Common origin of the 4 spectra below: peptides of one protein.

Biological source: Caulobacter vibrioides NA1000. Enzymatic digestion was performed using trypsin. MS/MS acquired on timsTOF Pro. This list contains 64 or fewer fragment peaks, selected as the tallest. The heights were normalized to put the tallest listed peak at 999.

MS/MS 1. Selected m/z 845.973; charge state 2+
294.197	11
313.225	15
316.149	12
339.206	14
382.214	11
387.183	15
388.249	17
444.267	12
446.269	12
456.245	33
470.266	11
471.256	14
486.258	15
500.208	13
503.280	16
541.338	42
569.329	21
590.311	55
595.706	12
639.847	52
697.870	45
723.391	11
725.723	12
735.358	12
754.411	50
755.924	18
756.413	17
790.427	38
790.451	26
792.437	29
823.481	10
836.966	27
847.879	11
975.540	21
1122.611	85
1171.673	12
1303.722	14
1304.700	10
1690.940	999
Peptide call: AIIDGVFK(cam)SISDAAVK (0.90)
What each peak is: 388.25 -> y4, 503.28 -> y5, 590.31 -> y6, 790.43 -> y8, 975.54 -> y9, 1122.61 -> y10, 639.85 -> y12^2, 470.27 -> b5, 569.33 -> b6, 723.39 -> b14^2, 486.26 -> y5-NH3, 836.97 -> precursor-H2O^2, 1690.94 -> precursor

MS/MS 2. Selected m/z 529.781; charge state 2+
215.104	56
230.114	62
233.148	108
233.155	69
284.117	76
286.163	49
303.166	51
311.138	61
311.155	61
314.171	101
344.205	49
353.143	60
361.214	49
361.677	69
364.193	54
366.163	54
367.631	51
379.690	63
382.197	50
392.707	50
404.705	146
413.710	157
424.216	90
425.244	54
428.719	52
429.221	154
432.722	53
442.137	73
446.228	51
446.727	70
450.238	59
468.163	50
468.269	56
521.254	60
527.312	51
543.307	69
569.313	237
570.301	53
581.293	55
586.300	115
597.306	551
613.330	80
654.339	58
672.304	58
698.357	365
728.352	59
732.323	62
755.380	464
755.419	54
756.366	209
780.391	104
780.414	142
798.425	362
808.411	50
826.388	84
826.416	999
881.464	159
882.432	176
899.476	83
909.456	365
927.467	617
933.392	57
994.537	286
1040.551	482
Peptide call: TGRNPATGATI (0.99)
What each peak is: 233.15 -> y2, 361.21 -> y4, 429.22 -> b4, 597.31 -> b6, 698.36 -> b7, 755.38 -> b8, 826.42 -> b9, 413.71 -> b9^2, 927.47 -> b10, 808.41 -> b9-H2O, 404.71 -> b9-H2O^2, 909.46 -> b10-H2O, 569.31 -> a6, 798.43 -> a9, 230.11 -> internal ATG

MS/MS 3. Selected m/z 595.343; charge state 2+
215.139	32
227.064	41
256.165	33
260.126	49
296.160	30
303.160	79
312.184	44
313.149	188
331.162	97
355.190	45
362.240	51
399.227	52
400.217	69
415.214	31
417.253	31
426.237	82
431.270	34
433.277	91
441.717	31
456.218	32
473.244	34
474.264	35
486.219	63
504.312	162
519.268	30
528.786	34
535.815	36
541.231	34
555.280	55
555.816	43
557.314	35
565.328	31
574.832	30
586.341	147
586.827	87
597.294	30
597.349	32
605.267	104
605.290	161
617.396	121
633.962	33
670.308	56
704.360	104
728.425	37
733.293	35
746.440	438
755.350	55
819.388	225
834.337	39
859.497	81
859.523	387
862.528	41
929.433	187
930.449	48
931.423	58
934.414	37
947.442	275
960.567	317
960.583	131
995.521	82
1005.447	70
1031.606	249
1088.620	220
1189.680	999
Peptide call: TGATIEIAASKK (0.99)
What each peak is: 362.24 -> y3, 433.28 -> y4, 504.31 -> y5, 617.40 -> y6, 746.44 -> y7, 859.52 -> y8, 960.57 -> y9, 1031.61 -> y10, 1088.62 -> y11, 331.16 -> b4, 728.43 -> y7-H2O, 535.82 -> y11-H2O^2, 313.15 -> b4-H2O, 426.24 -> b5-H2O, 555.28 -> b6-H2O, 586.34 -> precursor-H2O^2, 586.83 -> precursor-NH3^2, 1189.68 -> precursor, 215.14 -> internal TI, 256.17 -> internal IAA, 415.21 -> internal ATIE

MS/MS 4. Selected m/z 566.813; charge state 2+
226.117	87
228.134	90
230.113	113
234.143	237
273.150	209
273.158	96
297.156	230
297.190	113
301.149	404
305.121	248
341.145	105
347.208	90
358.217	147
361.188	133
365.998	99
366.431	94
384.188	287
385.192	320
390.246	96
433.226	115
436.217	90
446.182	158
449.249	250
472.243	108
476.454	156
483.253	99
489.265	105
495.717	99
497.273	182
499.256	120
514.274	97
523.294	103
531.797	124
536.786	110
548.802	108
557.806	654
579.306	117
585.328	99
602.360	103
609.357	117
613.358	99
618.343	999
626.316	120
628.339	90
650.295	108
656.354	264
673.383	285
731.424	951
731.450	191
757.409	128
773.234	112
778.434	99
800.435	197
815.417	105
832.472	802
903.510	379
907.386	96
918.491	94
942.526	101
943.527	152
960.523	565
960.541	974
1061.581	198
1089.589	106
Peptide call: ATGATIEIAASK (0.99)
What each peak is: 234.14 -> y2, 618.34 -> y6, 731.42 -> y7, 832.47 -> y8, 903.51 -> y9, 960.54 -> y10, 1061.58 -> y11, 230.11 -> b3, 301.15 -> b4, 757.41 -> b8, 942.53 -> y10-H2O, 384.19 -> b5-H2O, 497.27 -> b6-H2O, 626.32 -> b7-H2O, 557.81 -> precursor-H2O^2

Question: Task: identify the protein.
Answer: DNA-binding protein HU (CCNA_02416, A0A0H3CAE3).

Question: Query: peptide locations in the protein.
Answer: AIIDGVFKSISDAAVK (24-39), TGRNPATGATI (60-70), ATGATIEIAASK (65-76), TGATIEIAASKK (66-77).

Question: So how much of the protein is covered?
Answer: 34 out of 92 residues (37%).